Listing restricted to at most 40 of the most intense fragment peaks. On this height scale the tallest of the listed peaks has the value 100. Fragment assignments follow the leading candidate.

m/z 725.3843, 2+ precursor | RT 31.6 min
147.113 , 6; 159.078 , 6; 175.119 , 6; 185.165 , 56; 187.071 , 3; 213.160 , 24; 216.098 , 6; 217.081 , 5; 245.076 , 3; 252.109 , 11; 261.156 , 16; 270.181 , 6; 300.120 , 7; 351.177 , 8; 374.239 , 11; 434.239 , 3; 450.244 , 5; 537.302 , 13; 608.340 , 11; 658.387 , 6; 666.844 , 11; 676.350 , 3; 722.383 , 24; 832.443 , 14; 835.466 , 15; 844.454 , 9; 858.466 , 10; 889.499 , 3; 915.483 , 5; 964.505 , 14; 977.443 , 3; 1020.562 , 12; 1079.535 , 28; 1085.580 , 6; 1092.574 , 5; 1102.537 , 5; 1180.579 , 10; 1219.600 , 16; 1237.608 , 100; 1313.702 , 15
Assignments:
147.113	y1
261.156	y2
374.239	y3
537.302	y4
608.340	y5
722.383	y6
835.466	y7
964.505	y8
1079.535	y9
1180.579	y10
1237.608	y11
213.160	b2
270.181	b3
1219.600	y11-H2O
666.844	y12-H2O 2+
185.165	a2
159.078	GT internal
217.081	TD internal
245.076	DE internal
Peptide: VLGTDELNAYLNK (firm, 99%)
Modified residues: none; Calculated monoisotopic mass: 1448.7511 Da; Precursor mass error: +2.0 ppm; Matched intensity: 72%; Observed mass: 1448.754 Da

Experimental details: This one is from Arabidopsis thaliana. Digested with trypsin.